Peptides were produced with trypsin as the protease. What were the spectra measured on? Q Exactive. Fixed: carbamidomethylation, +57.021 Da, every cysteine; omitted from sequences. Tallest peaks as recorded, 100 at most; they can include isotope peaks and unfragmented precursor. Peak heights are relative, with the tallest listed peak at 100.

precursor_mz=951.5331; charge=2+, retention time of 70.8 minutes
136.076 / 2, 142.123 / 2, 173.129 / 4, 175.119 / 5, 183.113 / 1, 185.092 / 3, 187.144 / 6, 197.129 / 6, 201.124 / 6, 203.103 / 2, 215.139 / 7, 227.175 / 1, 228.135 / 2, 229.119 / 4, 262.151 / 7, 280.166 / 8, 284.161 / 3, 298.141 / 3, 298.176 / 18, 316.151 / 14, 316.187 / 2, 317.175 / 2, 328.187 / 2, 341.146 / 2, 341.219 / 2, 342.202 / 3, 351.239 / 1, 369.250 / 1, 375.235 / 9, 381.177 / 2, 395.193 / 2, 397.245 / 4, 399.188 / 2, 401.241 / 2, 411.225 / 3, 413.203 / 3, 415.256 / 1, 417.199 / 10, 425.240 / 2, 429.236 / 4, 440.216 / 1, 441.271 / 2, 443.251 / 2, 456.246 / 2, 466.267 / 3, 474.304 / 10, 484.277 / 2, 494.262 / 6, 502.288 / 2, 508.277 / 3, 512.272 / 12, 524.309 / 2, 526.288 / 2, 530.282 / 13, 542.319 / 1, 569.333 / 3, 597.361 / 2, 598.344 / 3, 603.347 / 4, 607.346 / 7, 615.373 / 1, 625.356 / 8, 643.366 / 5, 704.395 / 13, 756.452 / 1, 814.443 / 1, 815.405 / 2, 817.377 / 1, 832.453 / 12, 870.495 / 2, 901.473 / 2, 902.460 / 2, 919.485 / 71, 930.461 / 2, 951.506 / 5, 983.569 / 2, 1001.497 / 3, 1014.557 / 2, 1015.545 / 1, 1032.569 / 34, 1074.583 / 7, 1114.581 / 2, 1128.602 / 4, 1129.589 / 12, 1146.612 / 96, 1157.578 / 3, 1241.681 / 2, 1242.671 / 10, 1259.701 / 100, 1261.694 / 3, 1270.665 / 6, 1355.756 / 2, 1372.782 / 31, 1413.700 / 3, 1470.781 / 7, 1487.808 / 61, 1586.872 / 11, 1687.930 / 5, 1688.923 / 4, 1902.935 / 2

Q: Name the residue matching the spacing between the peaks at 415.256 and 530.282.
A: Measured gap 115.026 versus residue mass 115.027: a match to aspartate (D).

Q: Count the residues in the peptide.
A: 17 residues long.

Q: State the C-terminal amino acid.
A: Arginine (R)

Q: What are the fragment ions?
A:
175.12	y1 +R
262.15	y2 +S
375.24	y3 +L
474.30	y4 +V
603.35	y5 +E
704.40	y6 +T
832.45	y7 +Q
919.49	y8 +S
1032.57	y9 +L
1146.61	y10 +N
1259.70	y11 +L
1372.78	y12 +I
1487.81	y13 +D
1586.87	y14 +V
1687.93	y15 +T
215.14	b2 +IT
316.19	b3 +T
415.26	b4 +V
530.28	b5 +D
643.37	b6 +I
756.45	b7 +L
870.50	b8 +N
983.57	b9 +L
814.44	y7-H2O
901.47	y8-H2O
902.46	y8-NH3
1014.56	y9-H2O
1015.55	y9-NH3
508.28	y9-NH3++
1128.60	y10-H2O
1129.59	y10-NH3
1241.68	y11-H2O
1242.67	y11-NH3
1355.76	y12-NH3
1470.78	y13-NH3
197.13	b2-H2O
298.18	b3-H2O
397.25	b4-H2O
512.27	b5-H2O
625.36	b6-H2O
187.14	a2
502.29	a5
615.37	a6
173.13	internal-TV-CO
183.11	internal-TV-H2O
185.09	internal-TT-H2O
201.12	internal-TV
203.10	internal-TT
227.18	internal-IL
228.14	internal-LN
229.12	internal-DI
298.14	internal-TVD-H2O
316.15	internal-TVD
328.19	internal-VDI
341.22	internal-ILN
342.20	internal-DIL
417.20	internal-TTVD
429.24	internal-TVDI
441.27	internal-VDIL
443.25	internal-TEVL
456.25	internal-DILN
1688.92	y15 iso1

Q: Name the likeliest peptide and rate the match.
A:
1. ITTVDILNLSQTEVLSR (prob. 0.99)